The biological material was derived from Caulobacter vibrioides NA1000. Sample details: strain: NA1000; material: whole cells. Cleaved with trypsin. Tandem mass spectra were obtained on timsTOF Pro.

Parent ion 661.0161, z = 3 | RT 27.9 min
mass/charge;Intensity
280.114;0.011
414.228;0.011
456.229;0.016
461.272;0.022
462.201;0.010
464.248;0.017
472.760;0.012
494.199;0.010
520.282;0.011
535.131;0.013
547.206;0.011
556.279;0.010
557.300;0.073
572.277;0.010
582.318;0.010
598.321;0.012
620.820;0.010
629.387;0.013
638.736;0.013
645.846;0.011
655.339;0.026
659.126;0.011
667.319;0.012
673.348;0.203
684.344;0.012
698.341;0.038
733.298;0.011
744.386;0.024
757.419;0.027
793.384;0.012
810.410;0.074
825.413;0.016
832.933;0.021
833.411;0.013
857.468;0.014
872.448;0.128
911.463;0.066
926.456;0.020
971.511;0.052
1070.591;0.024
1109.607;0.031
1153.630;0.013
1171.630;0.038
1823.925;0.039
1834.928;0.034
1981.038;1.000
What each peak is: y5 461.272, y7 673.348, y8 810.410, y9 911.463, y9^2 456.229, y11 1109.607, b5 557.300, b7 757.419, b8 872.448, b9 971.511, b10 1070.591, b11 1171.630, b18 1834.928, y8-NH3 793.384, b11-H2O 1153.630, b12-H2O^2 645.846, prec-NH3^3 655.339, prec 1981.038
Candidate sequences:
- RTEGIVTDVVTHPDGSVAK | very strong, 99%
Chemical formula: C84H141N25O30
Calculated monoisotopic mass: 1980.0276 Da
Backbone bonds with an ion: 9 of 18
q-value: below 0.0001
Species: Caulobacter vibrioides
Observed mass: 1980.026 Da
Residues the ladder does not order: R1-I5, V6-T7, P13-D14, G15-A18